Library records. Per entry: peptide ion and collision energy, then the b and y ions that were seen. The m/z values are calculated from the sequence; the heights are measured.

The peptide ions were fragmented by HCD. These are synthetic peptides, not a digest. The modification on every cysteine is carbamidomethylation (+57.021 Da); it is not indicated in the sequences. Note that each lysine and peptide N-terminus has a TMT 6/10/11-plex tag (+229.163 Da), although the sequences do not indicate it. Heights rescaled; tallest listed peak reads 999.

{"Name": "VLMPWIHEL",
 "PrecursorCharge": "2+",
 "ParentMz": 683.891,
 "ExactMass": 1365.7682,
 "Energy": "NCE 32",
 "peak_list": [[256.147,30,"y4^2"],[261.145,20,"y2"],[329.239,390,"b1"],[398.203,779,"y3"],[442.323,480,"b2"],[511.287,60,"y4"],[553.823,639,"b7^2"],[573.363,749,"b3"],[618.344,529,"b8^2"],[670.416,70,"b4"],[794.420,70,"y6"],[856.495,869,"b5"],[969.579,999,"b6"]]}

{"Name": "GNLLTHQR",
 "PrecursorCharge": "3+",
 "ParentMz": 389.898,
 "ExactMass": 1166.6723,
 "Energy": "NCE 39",
 "peak_list": [[175.119,200,"y1"],[220.622,100,"y3^2"],[271.146,20,"y4^2"],[287.192,130,"b1"],[303.178,170,"y2"],[401.235,999,"b2"],[440.236,190,"y3"],[514.319,420,"b3"],[541.284,330,"y4"],[627.403,50,"b4"],[654.368,40,"y5"]]}

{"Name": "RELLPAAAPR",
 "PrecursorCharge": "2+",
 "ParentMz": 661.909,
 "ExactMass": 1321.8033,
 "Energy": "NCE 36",
 "peak_list": [[175.119,775,"y1"],[272.172,477,"y2"],[343.209,119,"y3"],[386.271,522,"b1"],[414.246,89,"y4"],[419.771,89,"b5^2"],[455.290,462,"b6^2"],[490.808,984,"b7^2"],[515.314,149,"b2"],[526.327,939,"b8^2"],[582.336,522,"y6"],[628.398,134,"b3"],[695.420,253,"y7"],[741.482,358,"b4"],[808.504,522,"y8"],[909.572,209,"b6"],[937.547,969,"y9"],[980.609,492,"b7"],[1051.646,999,"b8"]]}

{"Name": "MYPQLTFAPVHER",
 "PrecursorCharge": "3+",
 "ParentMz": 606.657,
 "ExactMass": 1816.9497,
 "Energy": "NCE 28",
 "peak_list": [[175.119,60,"y1"],[304.162,40,"y2"],[319.174,450,"y5^2"],[354.693,200,"y6^2"],[428.227,90,"y7^2"],[441.220,80,"y3"],[478.751,140,"y8^2"],[524.274,509,"b2"],[535.293,50,"y9^2"],[540.289,50,"y4"],[621.327,30,"b3"],[637.342,999,"y5"],[708.379,350,"y6"],[749.385,559,"b4"],[855.447,360,"y7"],[862.469,150,"b5"],[956.495,280,"y8"],[963.517,100,"b6"],[1069.579,70,"y9"],[1110.586,20,"b7"],[1181.623,40,"b8"]]}